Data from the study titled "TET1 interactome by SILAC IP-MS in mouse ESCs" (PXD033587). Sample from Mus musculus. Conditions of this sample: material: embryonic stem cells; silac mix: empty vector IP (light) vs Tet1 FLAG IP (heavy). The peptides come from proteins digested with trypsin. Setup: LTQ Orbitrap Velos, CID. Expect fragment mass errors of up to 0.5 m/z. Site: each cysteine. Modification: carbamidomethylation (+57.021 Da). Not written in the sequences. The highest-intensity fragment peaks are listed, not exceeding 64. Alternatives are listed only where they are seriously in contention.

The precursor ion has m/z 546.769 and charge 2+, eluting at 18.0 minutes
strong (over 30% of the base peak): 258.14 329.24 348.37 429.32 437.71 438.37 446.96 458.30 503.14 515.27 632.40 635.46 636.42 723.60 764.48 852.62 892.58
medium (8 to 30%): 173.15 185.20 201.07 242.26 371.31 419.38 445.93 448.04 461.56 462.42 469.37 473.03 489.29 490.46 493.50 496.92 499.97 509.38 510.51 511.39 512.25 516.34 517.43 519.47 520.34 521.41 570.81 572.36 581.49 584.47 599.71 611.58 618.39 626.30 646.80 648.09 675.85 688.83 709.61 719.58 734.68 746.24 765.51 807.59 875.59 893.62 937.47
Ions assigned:
446.96,y7^2
764.48,y6
635.46,y5
348.37,y2
892.58,y7
329.24,b3
458.30,b4
636.42,y5+i
632.40,b6
765.51,y6+i
201.07,b2
618.39,y5-NH3
185.20,y1
173.15,a2
893.62,y7+i
Ranking:
  AEQESSLYR(+10) (confidence 0.99)
Mods: a heavy SILAC label on R9
Elemental formula: C39[13C]6H71N9[15N]4O18
Calculated monoisotopic mass: 1091.5123 Da
Intensity explained: 36%
Source protein: Midasin (Mdn1, A2ANY6)
Organism: Mus musculus